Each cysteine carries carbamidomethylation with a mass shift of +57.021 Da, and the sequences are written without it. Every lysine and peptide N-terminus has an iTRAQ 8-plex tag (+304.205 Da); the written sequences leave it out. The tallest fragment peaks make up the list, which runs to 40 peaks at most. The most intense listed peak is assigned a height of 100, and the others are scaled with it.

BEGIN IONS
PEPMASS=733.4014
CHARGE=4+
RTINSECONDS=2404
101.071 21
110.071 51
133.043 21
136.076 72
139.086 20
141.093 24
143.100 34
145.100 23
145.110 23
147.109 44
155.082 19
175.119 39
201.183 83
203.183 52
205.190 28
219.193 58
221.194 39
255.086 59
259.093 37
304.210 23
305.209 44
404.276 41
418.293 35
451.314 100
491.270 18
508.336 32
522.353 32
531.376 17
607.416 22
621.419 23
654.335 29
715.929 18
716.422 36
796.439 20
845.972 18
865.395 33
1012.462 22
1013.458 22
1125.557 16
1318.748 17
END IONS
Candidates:
- IIYVTDAGQ[Deamidated]AN[Deamidated]HFAQVFQVAK [10%]
- IIYVTDAGQAN[Deamidated]HFAQ[Deamidated]VFQVAK [10%]
- IIYVTDAGQANHFAQ[Deamidated]VFQVAK isolated at M+1 [10%]
- IIYVTDAGQAN[Deamidated]HFAQVFQ[Deamidated]VAK [10%]
Observed mass: 2929.576 Da
Explained peaks (top candidate): 101.071 [imm Q], 110.071 [imm H], 136.076 [imm Y], 305.209 [cleaved tag], 418.293 [b1], 451.314 [y1], 522.353 [y2], 531.376 [b2], 621.419 [y3]

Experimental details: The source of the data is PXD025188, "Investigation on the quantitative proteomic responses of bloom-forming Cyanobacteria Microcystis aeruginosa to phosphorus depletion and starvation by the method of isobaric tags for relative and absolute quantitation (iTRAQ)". This one is from Microcystis aeruginosa. Sample details: strain: FACHB-905; material: cells; medium: BG-11 with varied phosphorus; time: 7 days; mixed conditions: phosphorus 5.4 mg/L (2 replicates), 0.054 mg/L (3 replicates), 0 mg/L (3 replicates); fraction: SCX fraction 10. The protein sample was treated with trypsin for digestion. Run on Q Exactive HF, fragmented with HCD.